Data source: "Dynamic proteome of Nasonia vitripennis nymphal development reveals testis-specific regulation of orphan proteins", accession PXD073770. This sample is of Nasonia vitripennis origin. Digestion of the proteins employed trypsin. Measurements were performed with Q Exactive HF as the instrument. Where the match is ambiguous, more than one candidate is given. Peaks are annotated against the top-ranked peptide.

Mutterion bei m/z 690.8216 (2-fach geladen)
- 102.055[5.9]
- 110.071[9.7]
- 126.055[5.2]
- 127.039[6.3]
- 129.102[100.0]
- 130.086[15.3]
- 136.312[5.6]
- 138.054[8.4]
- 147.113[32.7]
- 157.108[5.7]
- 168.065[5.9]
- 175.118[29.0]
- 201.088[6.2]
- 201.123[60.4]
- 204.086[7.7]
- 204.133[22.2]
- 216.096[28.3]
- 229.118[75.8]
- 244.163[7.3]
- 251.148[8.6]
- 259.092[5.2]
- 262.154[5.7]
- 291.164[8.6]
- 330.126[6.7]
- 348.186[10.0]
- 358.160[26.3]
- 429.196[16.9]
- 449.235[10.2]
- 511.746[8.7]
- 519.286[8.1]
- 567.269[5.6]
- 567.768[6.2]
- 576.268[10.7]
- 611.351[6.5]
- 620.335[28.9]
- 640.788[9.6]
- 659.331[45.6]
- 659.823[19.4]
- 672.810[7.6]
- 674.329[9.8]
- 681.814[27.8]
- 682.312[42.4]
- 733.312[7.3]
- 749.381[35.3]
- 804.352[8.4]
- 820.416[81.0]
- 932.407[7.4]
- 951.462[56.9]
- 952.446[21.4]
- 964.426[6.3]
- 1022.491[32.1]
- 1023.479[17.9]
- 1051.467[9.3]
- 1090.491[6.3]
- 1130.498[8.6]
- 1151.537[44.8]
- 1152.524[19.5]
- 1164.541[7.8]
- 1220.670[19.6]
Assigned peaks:
y1-H2O: 129.102
precursor-NH3^2+: 682.312
y1: 147.113
precursor-H2O^2+: 681.814
b6-H2O^2+: 358.160
y2: 204.133
y1-NH3: 130.086
y5: 449.235
y4: 348.186
y3: 291.164
b7: 804.352
b8: 932.407
b6: 733.312
b10: 1090.491
Candidate: RDVMAC[Carbamidomethyl]AQTGSGK, confident
Modifications: carbamidomethylation on C6
Elemental formula: C53H93N19O20S2
Calculated mass: 1379.6286 Da
Explained intensity: 28%
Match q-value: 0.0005
Measured neutral mass: 1379.629 Da